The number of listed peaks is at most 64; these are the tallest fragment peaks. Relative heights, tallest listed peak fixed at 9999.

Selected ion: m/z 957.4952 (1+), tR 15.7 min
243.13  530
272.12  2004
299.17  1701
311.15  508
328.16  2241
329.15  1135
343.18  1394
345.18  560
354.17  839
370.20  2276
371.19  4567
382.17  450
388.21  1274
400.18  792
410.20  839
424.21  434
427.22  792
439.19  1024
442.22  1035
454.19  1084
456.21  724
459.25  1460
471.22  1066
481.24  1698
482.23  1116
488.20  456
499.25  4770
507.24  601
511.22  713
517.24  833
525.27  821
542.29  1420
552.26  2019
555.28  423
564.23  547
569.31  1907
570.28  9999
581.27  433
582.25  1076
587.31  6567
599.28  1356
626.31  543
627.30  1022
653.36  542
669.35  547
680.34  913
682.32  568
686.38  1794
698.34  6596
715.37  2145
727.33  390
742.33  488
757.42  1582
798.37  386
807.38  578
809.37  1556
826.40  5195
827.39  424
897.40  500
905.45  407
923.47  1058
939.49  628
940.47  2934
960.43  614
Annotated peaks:
388.21 → y3
459.25 → y4
587.31 → y5
686.38 → y6
757.42 → y7
272.12 → b3
371.19 → b4
499.25 → b5
570.28 → b6
698.34 → b7
826.40 → b8
370.20 → y3-H2O
442.22 → y4-NH3
669.35 → y6-NH3
481.24 → b5-H2O
482.23 → b5-NH3
552.26 → b6-H2O
680.34 → b7-H2O
809.37 → b8-NH3
542.29 → a6
939.49 → precursor-H2O
940.47 → precursor-NH3
299.17 → internal AVQ
328.16 → internal QAQ
427.22 → internal VQAQ
456.21 → internal QAQQ
827.39 → b8 M+1
Likeliest peptide: AEAVQAQQL
Reliability: almost certain, 99%
Modifications: none; Chemical formula: C40H68N12O15; Monoisotopic mass: 956.4927 Da; Error: -5.0 ppm; Bonds covered: 7 of 8; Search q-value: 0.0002; From protein: Laminin subunit beta-3 (LAMB3, Q13751); Protein's organism: Homo sapiens; Order taken from the database: A1-E2

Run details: In terms of species, the sample is from Homo sapiens. The sample: material: pleural effusion cells; clinical group: epithelioid malignant pleural mesothelioma; extract: HLA class I peptides (W6/32 immunoprecipitation). These are peptides measured without any protease digest. Instrument of acquisition: Bruker Daltonics timsTOF series.